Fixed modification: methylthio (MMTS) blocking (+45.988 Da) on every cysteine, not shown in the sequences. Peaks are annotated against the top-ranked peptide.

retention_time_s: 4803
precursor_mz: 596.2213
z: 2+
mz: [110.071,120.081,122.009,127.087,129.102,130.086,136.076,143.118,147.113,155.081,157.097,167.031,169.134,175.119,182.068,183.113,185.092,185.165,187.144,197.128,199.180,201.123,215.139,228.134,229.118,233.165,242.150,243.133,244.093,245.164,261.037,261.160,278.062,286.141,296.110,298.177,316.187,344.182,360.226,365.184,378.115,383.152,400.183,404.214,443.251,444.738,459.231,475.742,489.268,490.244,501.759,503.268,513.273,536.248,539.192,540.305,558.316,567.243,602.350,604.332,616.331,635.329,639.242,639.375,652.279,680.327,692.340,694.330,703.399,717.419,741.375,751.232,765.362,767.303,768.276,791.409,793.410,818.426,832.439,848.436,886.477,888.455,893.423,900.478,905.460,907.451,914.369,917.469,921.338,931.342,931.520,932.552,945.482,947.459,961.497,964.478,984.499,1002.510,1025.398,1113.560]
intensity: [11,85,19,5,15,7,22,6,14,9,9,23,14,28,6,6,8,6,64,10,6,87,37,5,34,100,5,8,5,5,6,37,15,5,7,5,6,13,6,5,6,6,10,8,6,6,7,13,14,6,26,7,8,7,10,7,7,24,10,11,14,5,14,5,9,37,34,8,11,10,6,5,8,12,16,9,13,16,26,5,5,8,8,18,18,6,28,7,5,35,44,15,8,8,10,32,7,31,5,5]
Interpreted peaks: y1 (147.113), y2 (296.110), y4 (539.192), y5 (652.279), y6 (767.303), y7 (914.369), b2 (278.062), y1-H2O (129.102), y1-NH3 (130.086), y8-NH3 (1025.398), b2-NH3 (261.037), a1 (122.009), imm. F (120.081)
Candidate sequences:
1. CQFDINECK (0.90)
Mods: only the fixed ones
Calculated monoisotopic mass: 1190.4229 Da
Mass error: +4.4 ppm
Intensity explained: 15%
Bond coverage: 6 of 8
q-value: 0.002
Organism: Rattus norvegicus
Observed mass: 1190.428 Da
Order not fixed by the main ion series: C1-Q2, N6-E7
Probably co-isolated: DIGNIISDAM[+15.9949]K (2+, m/z 596.80): b2 (229.118), b3 (286.141), y3 (365.184), b4 (400.183), y5 (567.243), y6 (680.327), y7 (793.410), y8 (907.451), y9 (964.478)

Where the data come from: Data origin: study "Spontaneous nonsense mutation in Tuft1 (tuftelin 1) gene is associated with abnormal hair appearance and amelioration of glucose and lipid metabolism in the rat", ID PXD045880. This sample is of Rattus norvegicus origin. Conditions of this sample: strain: BXH6 recombinant inbred; material: liver; genotype: Tuft1 nonsense mutant. Digestion: trypsin. Instrument: Orbitrap Exploris 480; fragmentation: HCD.